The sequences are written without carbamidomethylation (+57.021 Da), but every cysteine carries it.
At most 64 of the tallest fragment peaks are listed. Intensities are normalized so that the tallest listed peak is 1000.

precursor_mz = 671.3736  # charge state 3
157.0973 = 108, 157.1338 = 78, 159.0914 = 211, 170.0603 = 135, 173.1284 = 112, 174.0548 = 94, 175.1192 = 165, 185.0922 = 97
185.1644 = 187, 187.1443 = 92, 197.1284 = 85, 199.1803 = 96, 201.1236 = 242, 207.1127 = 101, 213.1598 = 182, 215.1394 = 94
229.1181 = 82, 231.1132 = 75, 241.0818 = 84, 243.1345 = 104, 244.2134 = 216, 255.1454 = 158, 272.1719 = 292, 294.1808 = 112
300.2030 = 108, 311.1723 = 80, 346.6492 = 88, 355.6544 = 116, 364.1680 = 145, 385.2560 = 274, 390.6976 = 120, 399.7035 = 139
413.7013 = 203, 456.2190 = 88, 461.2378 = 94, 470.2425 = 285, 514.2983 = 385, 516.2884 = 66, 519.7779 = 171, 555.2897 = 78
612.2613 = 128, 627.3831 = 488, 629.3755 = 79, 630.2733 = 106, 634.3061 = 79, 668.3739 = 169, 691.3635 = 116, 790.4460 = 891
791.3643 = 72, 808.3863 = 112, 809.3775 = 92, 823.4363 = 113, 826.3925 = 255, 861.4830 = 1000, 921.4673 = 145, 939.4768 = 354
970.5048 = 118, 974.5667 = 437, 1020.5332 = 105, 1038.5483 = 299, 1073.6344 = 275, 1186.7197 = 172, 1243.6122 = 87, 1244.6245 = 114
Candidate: EEEKNPVIVIAYLELPR (99%)
Modifications: none
Share of listed intensity explained: 69%
Backbone bonds with an ion: 12 of 16
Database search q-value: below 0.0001
From protein: Nuclease domain containing protein (EHI_101240, C4M8B5)
Residues: 43-59
Neutral mass: 2011.099 Da
Peak annotations: y1 175.1192, y2 272.1719, y3 385.2560, y4 514.2983, y5 627.3831, y6 790.4460, y7 861.4830, y8 974.5667, y9 1073.6344, y10 1186.7197, b5 630.2733, b6^2 364.1680, b7 826.3925, b7^2 413.7013, b8 939.4768, b8^2 470.2425, b9 1038.5483, b9^2 519.7779, y2-NH3 255.1454, b2-H2O 241.0818, b5-H2O 612.2613, b6-NH3^2 355.6544, b7-H2O 808.3863, b8-H2O 921.4673, b8-H2O^2 461.2378, b9-H2O 1020.5332, internal VI-CO 185.1644, internal PV 197.1284, internal VI 213.1598, internal LE-CO 215.1394, internal LE 243.1345, internal NPV 311.1723

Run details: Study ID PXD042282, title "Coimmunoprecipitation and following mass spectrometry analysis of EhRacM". Source species: Entamoeba histolytica HM-1:IMSS. Sample conditions: strain: HM-1:IMSS; material: trophozoites; genotype: HA-EhRacM overexpression; treatment: DSP crosslinking; medium: BIS medium; extract: anti-HA co-immunoprecipitation eluate. The proteins underwent trypsin digestion. The instrument in this experiment was Orbitrap Fusion Lumos.